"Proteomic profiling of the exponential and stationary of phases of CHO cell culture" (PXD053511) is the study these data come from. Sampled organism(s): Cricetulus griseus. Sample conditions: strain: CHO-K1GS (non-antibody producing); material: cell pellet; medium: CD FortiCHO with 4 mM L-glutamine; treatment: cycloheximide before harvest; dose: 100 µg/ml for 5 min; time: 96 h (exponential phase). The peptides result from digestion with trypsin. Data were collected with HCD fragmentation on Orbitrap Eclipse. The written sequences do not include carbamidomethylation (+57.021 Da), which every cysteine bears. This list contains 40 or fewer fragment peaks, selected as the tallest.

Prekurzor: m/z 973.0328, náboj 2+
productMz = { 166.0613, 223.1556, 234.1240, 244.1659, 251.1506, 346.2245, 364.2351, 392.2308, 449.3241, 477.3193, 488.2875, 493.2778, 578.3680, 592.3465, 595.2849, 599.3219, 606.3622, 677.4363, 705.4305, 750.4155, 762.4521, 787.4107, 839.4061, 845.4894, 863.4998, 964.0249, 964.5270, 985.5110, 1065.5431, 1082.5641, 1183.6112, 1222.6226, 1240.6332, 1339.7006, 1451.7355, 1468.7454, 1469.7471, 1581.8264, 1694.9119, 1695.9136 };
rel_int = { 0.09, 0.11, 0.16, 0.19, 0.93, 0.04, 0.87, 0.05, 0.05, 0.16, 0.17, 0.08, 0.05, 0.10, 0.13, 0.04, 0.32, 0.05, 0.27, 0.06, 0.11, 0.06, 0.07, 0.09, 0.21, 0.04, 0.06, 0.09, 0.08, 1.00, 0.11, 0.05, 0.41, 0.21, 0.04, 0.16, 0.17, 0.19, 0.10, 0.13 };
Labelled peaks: 244.1659 (y(2) +PK), 488.2875 (y(4) +PF), 787.4107 (y(7) +GNQ), 985.5110 (y(9) +PT), 1082.5641 (y(10) +P), 1183.6112 (y(11) +T), 1240.6332 (y(12) +G), 1339.7006 (y(13) +V), 1468.7454 (y(14) +E), 1581.8264 (y(15) +I), 1694.9119 (y(16) +I), 251.1506 (b(2) +LH), 364.2351 (b(3) +I), 477.3193 (b(4) +I), 606.3622 (b(5) +E), 705.4305 (b(6) +V), 762.4521 (b(7) +G), 863.4998 (b(8) +T), 599.3219 (y(5)-NH3), 1065.5431 (y(10)-NH3), 1222.6226 (y(12)-H2O), 346.2245 (b(3)-H2O), 845.4894 (b(8)-H2O), 223.1556 (a(2)), 449.3241 (a(4)), 578.3680 (a(5)), 677.4363 (a(6)), 964.0249 (parent-H2O^2), 964.5270 (parent-NH3^2), 493.2778 (HIIE internal), 595.2849 (PPTGNQ internal), 1469.7471 (y(14) isotope), 1695.9136 (y(16) isotope)
First choice: LHIIEVGTPPTGNQPFPK (0.99)
Molecular formula: C90H141N23O25
Calculated mass: 1944.0469 Da
Mass error: +2.1 ppm
Backbone bonds with an ion: 11 of 17
Neutral mass: 1944.051 Da